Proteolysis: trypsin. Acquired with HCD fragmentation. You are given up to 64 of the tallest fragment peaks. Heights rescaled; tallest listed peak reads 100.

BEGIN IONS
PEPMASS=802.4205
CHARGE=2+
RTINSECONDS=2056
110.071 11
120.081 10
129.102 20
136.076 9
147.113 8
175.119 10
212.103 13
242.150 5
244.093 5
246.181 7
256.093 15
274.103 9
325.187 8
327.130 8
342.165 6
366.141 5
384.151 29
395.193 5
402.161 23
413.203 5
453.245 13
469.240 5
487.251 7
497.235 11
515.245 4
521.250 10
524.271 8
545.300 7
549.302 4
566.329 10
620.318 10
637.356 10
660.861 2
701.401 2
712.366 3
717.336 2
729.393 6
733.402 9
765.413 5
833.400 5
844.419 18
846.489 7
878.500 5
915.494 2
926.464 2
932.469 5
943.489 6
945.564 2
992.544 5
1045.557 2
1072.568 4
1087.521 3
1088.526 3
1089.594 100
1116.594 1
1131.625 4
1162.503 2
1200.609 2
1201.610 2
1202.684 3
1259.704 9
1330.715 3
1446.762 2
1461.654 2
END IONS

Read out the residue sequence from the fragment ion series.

Precursor at m/z 802.4205 and 2+, hence neutral mass 1602.826 Da.

y ladder as read from the C-terminus, with water plus a proton (19.018) as the base:
y1 147.113: +128.095 = K
y2 246.181: +99.068 = V
y4 524.271: +278.090 = a gap consistent with D + Y, or F + M, or M + M(+15.99)
y5 637.356: +113.085 = L/I
y6 765.413: +128.057 = Q
y7 878.500: +113.087 = L/I
y8 992.544: +114.044 = N
y9 1089.594: +97.050 = P
y10 1202.684: +113.090 = L/I
y11 1259.704: +57.020 = G
From: last y ion; to: whole peptide (MH+); difference: 344.13 = unidentified residues

Stepping through the b ions from the N-terminus, beginning from a proton (1.007):
b? 274.103: +273.096 = a gap consistent with C(+57.02) + L/I, or S + W
b? 402.161: +128.058 = a gap consistent with Q, or A + G
b? 515.245: +113.084 = L/I

Joining the ladders at b 274.103 and y 1259.704: 71.03 = A

The steps fix {273.096}AGLPNLQL{278.090}VK, where a mass stands for residues that they leave open. Each L may be isoleucine.

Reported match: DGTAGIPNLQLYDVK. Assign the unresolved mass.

- DGT: calculated 273.096, observed 273.096
- YD: calculated 278.090, observed 278.090
Its calculated mass is 1602.825 Da, and the precursor gives 1602.826.

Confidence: 99%
Peak annotations:
  147.11 y1 +K
  246.18 y2 +V
  524.27 y4 +YD
  637.36 y5 +L
  765.41 y6 +Q
  878.50 y7 +L
  992.54 y8 +N
  1089.59 y9 +P
  545.30 y9++
  1202.68 y10 +I
  1259.70 y11 +G
  274.10 b3 +DGT
  402.16 b5 +AG
  515.25 b6 +I
  129.10 y1-H2O
  1072.57 y9-NH3
  256.09 b3-H2O
  327.13 b4-H2O
  384.15 b5-H2O
  497.24 b6-H2O
  487.25 a6
  212.10 internal PN
  242.15 internal LQ
  325.19 internal IPN
  453.25 internal PNLQ
  566.33 internal PNLQL
  729.39 internal PNLQLY
  136.08 imm. Y